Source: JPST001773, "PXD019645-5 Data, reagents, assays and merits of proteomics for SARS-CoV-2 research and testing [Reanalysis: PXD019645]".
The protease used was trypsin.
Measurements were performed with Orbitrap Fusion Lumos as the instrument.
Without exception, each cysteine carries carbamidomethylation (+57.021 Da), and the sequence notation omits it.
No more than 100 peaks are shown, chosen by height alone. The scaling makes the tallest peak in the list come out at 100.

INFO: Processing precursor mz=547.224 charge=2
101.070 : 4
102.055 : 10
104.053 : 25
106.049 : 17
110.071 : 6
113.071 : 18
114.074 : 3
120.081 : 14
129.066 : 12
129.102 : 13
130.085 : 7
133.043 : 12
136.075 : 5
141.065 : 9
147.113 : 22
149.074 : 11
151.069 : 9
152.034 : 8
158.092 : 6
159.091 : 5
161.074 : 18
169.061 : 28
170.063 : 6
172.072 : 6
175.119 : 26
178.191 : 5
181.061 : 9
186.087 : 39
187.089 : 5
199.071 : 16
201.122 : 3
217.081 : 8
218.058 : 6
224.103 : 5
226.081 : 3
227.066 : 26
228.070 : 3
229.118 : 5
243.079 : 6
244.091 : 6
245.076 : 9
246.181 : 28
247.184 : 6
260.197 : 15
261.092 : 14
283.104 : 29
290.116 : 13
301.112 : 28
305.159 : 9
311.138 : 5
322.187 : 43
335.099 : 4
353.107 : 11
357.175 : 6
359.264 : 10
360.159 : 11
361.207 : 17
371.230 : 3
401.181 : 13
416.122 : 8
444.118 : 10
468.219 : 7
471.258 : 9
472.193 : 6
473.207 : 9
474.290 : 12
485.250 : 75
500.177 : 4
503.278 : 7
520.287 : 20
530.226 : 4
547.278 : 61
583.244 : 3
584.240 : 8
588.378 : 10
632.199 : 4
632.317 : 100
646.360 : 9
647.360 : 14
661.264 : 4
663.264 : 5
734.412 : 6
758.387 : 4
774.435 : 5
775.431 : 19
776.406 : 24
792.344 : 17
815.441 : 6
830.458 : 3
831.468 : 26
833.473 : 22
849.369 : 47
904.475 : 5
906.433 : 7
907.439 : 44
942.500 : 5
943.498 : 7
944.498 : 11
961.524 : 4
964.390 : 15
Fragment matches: 102.055 -> a1, 120.081 -> immonium F, 133.043 -> immonium C(cam), 136.075 -> immonium Y, 158.092 -> y1-NH3, 175.119 -> y1, 217.081 -> a2, 227.066 -> b2-H2O, 228.070 -> b2-H2O M+1, 245.076 -> b2, 305.159 -> y2-NH3, 322.187 -> y2, 444.118 -> b4-H2O, 468.219 -> y3-NH3, 485.250 -> y3, 632.317 -> y4, 792.344 -> y5, 849.369 -> y6, 964.390 -> y7
Best match: EDGCFYFR - confident, 99%
Mods: only the fixed ones
Elemental formula: C49H64N12O15S
Intensity explained: 32%
Backbone bonds with an ion: 7 of 7
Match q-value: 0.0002
Precursor neutral mass: 1092.433 Da